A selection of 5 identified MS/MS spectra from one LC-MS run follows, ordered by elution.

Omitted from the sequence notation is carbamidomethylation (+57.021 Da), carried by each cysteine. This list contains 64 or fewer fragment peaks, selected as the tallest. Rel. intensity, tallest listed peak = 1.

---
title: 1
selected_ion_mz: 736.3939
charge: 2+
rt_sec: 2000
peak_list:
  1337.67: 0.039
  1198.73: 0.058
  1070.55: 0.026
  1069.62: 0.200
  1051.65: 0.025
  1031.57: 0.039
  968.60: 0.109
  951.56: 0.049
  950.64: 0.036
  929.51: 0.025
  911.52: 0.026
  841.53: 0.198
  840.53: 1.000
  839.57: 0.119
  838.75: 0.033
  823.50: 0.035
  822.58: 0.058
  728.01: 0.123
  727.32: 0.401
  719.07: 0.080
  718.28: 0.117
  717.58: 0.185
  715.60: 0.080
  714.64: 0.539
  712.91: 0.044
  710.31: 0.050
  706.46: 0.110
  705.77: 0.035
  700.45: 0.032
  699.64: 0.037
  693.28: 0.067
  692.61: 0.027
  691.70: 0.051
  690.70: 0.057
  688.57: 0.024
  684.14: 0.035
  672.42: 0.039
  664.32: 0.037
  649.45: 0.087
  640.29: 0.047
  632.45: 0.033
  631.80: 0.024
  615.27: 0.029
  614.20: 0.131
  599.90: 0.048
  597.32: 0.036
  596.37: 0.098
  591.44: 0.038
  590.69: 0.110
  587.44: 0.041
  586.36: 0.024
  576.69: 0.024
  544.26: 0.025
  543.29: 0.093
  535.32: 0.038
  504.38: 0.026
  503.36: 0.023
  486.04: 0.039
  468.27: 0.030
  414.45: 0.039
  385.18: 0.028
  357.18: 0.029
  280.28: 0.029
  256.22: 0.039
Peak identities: 414.45: y3; 543.29: y4; 672.42: y5; 840.53: y7; 968.60: y8; 1069.62: y9; 535.32: y9(2+); 1198.73: y10; 599.90: y10(2+); 649.45: y11(2+); 504.38: b5; 632.45: b6; 929.51: b9; 822.58: y7-H2O; 950.64: y8-H2O; 951.56: y8-NH3; 1051.65: y9-H2O; 256.22: b3-H2O; 385.18: b4-H2O; 614.20: b6-H2O; 911.52: b9-H2O; 727.32: precursor-H2O(2+); 544.26: y4 isotope; 841.53: y7 isotope; 1070.55: y9 isotope
Peptide call: SSVETQPAEEVR(+6)K(+6)
P(correct): 0.99
Modified residues: a heavy SILAC label on R12 and a heavy SILAC label on K13; Chemical formula: C48[13C]12H102N18O24; Explained intensity: 52%; Backbone bonds with an ion: 8 of 12

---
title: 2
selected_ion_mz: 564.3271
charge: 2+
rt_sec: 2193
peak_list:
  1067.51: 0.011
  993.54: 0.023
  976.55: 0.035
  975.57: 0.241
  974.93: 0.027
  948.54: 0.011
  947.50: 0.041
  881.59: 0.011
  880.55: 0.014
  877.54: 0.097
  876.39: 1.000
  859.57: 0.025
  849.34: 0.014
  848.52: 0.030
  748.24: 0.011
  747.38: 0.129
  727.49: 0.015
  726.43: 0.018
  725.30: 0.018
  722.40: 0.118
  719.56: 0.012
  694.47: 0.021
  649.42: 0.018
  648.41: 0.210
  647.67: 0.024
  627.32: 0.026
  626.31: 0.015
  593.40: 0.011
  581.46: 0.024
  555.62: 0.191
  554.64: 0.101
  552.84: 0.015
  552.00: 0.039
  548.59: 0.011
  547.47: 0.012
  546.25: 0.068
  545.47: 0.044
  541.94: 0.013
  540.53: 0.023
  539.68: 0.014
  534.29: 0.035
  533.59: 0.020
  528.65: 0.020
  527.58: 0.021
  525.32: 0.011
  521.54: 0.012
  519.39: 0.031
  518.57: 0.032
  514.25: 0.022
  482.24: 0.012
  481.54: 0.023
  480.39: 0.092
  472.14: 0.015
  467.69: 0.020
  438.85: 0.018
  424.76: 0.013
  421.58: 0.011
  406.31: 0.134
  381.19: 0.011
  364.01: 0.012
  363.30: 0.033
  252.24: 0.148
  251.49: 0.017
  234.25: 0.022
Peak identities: 252.24: y2; 480.39: y4; 722.40: y6; 406.31: b3; 519.39: b4; 648.41: b5; 747.38: b6; 876.39: b7; 975.57: b8; 234.25: y2-H2O; 363.30: y3-H2O; 859.57: b7-NH3; 848.52: a7; 555.62: precursor-H2O(2+); 481.54: y4 isotope; 649.42: b5 isotope; 748.24: b6 isotope; 877.54: b7 isotope; 976.55: b8 isotope
Peptide call: R(+6)QDLEVEVK(+6)
P(correct): 0.99
Modified residues: a heavy SILAC label on R1 and a heavy SILAC label on K9; Chemical formula: C35[13C]12H82N14O17; Explained intensity: 73%; Backbone bonds with an ion: 6 of 8

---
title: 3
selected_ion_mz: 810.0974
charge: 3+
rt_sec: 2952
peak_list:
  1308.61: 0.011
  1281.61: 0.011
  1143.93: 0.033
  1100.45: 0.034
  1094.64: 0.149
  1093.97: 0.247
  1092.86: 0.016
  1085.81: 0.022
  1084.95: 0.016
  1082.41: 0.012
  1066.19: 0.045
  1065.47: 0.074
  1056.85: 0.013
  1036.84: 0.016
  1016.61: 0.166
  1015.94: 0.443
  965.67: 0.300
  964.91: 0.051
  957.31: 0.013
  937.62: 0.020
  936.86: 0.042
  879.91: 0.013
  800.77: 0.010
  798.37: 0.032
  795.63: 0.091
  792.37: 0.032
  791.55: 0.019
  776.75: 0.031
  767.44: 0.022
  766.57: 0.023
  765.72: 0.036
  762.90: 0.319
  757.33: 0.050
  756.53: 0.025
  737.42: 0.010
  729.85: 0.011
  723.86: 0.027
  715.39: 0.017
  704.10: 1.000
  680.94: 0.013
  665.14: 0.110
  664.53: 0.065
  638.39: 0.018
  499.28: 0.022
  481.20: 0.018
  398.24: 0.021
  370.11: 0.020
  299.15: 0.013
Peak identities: 665.14: y12(2+); 765.72: y14(2+); 936.86: y17(2+); 965.67: y18(2+); 1015.94: y19(2+); 1093.97: y21(2+); 1143.93: y22(2+); 398.24: b5; 499.28: b6; 1100.45: b12; 762.90: y22(3+) or b16-H2O(2+)
Peptide call: AAVGVTGNDITTPPNK(+6)EPPPSPEK(+6)
P(correct): 0.90
Modified residues: a heavy SILAC label on K16 and a heavy SILAC label on K24; Chemical formula: C93[13C]12H170N28O37; Explained intensity: 42%; Backbone bonds with an ion: 7 of 23

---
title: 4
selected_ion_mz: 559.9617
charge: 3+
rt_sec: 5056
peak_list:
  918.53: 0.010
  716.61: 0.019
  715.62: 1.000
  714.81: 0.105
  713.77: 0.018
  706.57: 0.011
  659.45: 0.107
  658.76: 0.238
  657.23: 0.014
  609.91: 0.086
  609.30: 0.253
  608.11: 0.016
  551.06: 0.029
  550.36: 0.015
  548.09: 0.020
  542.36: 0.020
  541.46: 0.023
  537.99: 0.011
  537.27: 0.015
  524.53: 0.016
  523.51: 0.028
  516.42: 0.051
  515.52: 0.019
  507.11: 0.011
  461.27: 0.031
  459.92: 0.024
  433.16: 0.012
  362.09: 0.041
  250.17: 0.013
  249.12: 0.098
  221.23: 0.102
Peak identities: 459.92: y7(2+); 516.42: y8(2+); 609.30: y9(2+); 658.76: y10(2+); 715.62: y11(2+); 249.12: b2; 362.09: b3; 461.27: b4; 221.23: a2
Peptide call: TFLVWINEEDHLR(+6)
P(correct): 0.90
Modified residues: a heavy SILAC label on R13; Chemical formula: C71[13C]6H114N20O22; Explained intensity: 75%; Backbone bonds with an ion: 5 of 12

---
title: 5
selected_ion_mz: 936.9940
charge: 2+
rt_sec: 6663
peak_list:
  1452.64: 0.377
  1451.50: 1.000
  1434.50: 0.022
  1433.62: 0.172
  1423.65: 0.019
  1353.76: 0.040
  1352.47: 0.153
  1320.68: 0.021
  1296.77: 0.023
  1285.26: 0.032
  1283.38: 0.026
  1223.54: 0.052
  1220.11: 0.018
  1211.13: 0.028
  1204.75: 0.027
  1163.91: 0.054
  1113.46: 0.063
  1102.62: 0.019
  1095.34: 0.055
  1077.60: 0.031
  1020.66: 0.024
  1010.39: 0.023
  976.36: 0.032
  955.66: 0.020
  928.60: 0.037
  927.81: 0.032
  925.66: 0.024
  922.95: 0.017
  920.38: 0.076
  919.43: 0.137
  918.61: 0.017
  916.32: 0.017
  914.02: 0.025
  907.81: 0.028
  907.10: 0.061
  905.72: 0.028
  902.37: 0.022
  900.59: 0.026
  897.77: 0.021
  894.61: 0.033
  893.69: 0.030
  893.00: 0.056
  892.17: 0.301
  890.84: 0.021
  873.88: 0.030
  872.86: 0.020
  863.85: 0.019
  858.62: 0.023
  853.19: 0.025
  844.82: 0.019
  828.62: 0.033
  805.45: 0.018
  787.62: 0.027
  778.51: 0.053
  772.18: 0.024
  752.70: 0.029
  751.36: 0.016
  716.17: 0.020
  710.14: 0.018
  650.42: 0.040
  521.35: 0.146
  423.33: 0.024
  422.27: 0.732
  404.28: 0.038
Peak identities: 422.27: y4; 521.35: y5; 650.42: y6; 778.51: y7; 1020.66: y9; 1296.77: y11; 853.19: b7; 1095.34: b9; 1223.54: b10; 1352.47: b11; 1451.50: b12; 404.28: y4-H2O; 1077.60: b9-H2O; 1433.62: b12-H2O; 423.33: y4 isotope; 1452.64: b12 isotope
Peptide call: TSFIQYLLEQEVPGSR(+6)
P(correct): 0.90
Modified residues: a heavy SILAC label on R16; Chemical formula: C78[13C]6H131N21O27; Explained intensity: 63%; Backbone bonds with an ion: 6 of 15

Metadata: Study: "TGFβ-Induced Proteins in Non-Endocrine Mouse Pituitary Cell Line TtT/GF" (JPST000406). Sample species: Mus musculus. The sample: strain: TtT/GF; material: cultured cells; silac mix: vehicle (light) and TGFβ (heavy); fraction: fraction 5. Peptides were generated by digestion with trypsin. Data acquired on LTQ Orbitrap. Fragments were measured at unit resolution, so match them within 0.5 m/z.